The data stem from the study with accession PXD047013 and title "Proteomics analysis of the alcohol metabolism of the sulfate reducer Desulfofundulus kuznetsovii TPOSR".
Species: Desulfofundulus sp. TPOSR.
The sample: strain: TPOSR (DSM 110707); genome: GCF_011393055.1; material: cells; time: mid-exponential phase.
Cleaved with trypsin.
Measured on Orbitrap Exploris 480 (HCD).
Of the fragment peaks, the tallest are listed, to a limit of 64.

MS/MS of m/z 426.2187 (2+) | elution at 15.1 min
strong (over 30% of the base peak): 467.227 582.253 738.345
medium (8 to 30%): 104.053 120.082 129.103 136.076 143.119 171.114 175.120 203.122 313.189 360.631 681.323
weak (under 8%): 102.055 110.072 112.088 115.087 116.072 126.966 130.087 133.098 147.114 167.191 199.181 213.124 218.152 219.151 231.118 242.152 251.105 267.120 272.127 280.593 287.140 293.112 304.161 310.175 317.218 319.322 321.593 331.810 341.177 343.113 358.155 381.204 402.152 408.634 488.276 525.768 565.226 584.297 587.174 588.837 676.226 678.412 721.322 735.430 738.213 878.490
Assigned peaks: imm(E) (102.055); imm(R-NH3) (112.088); imm(Y) (136.076); a2 (143.119); b2 (171.114); y1 (175.120); internal GVD (272.127); y2-NH3 (287.140); internal YE (293.112); y2 (304.161); y3 (467.227); y4-NH3 (565.226); y4 (582.253); y5 (681.323); y6-NH3 (721.322); y6 (738.345)
Peptide candidates:
1. LGVDYER 99%
Chemical formula: C37H58N10O13; Monoisotopic mass: 850.4185 Da; Backbone bonds with an ion: 6 of 6; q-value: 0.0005; Source protein: Formyl-CoA transferase (SAMN02745219_00005, A0A1M6A4X7); Position in protein: 111-117; Neutral mass: 850.423 Da